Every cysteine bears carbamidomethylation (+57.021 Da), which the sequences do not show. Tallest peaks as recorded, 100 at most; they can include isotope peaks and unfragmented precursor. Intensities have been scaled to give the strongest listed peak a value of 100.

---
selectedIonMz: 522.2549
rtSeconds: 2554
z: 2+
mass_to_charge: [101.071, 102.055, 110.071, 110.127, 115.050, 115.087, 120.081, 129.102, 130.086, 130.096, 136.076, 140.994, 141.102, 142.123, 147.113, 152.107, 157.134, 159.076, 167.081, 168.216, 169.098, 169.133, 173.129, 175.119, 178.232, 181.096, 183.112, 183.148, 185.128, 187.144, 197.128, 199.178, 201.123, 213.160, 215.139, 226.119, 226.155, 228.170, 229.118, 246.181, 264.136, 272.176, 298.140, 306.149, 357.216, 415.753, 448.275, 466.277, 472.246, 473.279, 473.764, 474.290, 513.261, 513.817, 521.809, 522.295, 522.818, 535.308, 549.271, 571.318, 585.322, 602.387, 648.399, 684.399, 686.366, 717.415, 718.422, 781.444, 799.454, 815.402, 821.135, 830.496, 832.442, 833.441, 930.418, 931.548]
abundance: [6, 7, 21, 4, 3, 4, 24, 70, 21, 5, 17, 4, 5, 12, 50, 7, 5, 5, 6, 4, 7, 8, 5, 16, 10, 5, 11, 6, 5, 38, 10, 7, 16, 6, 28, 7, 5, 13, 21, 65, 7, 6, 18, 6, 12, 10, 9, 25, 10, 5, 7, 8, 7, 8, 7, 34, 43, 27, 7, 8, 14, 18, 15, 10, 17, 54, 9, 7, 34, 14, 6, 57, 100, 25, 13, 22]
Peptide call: IDS[+79.9663]ISSLTK - confident, 99%
Modifications: phosphorylation on S3 | Formula: C41H75N10O19P | Mass error: +0.5 ppm | Backbone bonds with an ion: 6 of 8 | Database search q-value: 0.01 | Protein: Reticulon-3 (Rtn3, Q9ES97) | Organism: Mus musculus | Order not shown by the fragments: S6-T8
Fragment assignments: 147.113 = y1, 448.275 = y4, 535.308 = y5, 648.399 = y6, 930.418 = y8, 229.118 = b2, 129.102 = y1-H2O, 130.086 = y1-NH3, 717.415 = y7-H3PO4, 832.442 = y8-H3PO4, 298.140 = b3-H3PO4, 201.123 = a2, 718.422 = y7-H3PO4+i, 833.441 = y8-H3PO4+i

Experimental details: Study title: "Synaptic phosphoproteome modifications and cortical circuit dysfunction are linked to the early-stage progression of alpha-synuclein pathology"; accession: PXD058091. The sample material stems from Mus musculus. Experimental condition: strain: C57; material: sensorimotor cortex homogenate; treatment: monomeric alpha-synuclein (control); time: 3 months post-injection; extract: phosphopeptide enrichment (PolyMAC). Protein digestion was performed with trypsin. The measurements used Orbitrap Fusion Lumos as the mass spectrometer and HCD for fragmentation.